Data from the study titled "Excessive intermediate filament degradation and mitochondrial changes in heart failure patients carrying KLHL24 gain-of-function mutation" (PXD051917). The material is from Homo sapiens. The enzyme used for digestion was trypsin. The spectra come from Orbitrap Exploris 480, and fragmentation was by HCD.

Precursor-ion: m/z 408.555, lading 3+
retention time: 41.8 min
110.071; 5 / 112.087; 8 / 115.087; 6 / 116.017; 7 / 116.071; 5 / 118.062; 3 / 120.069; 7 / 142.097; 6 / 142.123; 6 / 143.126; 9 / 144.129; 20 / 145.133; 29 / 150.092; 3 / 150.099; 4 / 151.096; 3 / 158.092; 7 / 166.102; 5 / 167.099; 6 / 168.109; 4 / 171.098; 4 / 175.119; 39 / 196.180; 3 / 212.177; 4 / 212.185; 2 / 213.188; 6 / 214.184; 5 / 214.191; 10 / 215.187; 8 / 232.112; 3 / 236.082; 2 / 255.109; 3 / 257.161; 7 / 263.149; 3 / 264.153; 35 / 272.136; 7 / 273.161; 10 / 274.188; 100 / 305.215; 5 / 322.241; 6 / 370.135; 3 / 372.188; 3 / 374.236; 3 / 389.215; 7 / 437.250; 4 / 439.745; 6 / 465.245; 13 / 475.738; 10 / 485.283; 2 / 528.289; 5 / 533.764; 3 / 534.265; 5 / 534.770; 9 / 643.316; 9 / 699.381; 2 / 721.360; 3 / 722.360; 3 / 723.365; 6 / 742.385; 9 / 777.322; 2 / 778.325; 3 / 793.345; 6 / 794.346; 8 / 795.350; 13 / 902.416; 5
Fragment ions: 112.087 = Imm-R-17; 158.092 = y1-17; 175.119 = y1; 257.161 = y2-17; 272.136 = int(DR); 273.161 = y4(2+); 274.188 = y2; 305.215 = cleaved tag; 372.188 = y3-17; 389.215 = y3; 437.250 = a1; 465.245 = b1; 475.738 = b5(2+); 528.289 = y4-17; 643.316 = y5-17; 742.385 = y6-17
Candidate: (tmtpro)-C(cam)VDRDVR 99%
Modified residues: a TMTpro tag on the N-terminus and carbamidomethylation on C1; Formula: C43[13C]7H87N15[15N]2O16S; Calculated mass: 1222.6413 Da; Bond coverage: 5 of 6; From protein: Cold shock domain-containing protein E1 (CSDE1, O75534); Order not fixed by the main ion series: V2-D3